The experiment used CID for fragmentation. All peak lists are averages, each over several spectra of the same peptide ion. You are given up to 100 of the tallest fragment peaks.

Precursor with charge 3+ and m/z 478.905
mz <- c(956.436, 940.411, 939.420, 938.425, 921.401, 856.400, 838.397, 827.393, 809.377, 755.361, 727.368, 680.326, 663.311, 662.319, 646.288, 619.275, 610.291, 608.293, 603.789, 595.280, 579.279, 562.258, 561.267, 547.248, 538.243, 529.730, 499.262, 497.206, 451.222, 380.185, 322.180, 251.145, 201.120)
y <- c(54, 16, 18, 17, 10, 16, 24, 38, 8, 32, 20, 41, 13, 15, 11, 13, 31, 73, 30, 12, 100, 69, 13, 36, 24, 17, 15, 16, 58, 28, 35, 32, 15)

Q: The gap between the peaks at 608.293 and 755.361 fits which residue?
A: The residue matching the gap of 147.068 is phenylalanine (F), residue mass 147.068.

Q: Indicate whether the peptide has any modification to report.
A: No reportable modification.

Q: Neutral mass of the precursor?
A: It is 1433.693 Da, since (m/z − 1.00728) × 3 gives that value.

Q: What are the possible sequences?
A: DILHEFTQEFR, 0.99

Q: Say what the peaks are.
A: a2 = 201.120 | internal LH = 251.145 | y2 = 322.180 | internal LHE = 380.185 | y3 = 451.222 | y8-H2O(2+) = 538.243 | y8(2+) = 547.248 | y4-H2O = 561.267 | y4-NH3 = 562.258 | y4 = 579.279 | y9-NH3(2+) = 595.280 | y9(2+) = 603.789 | b5 = 608.293 | y5-H2O = 662.319 | y5 = 680.326 | a6 = 727.368 | b6 = 755.361 | y6-H2O = 809.377 | y6 = 827.393 | b7-H2O = 838.397 | b7 = 856.400 | y7-H2O = 938.425 | y7-H2O+i = 939.420 | y7-H2O+2i = 940.411 | y7 = 956.436

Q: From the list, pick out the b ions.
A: b5, b6 and b7.

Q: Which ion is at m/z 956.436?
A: Identity of m/z 956.436: y7 - the last 7 residues (EFTQEFR), charge 1+.

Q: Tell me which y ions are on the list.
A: y2, y3, y4, y5, y6, y7, y8 and y9.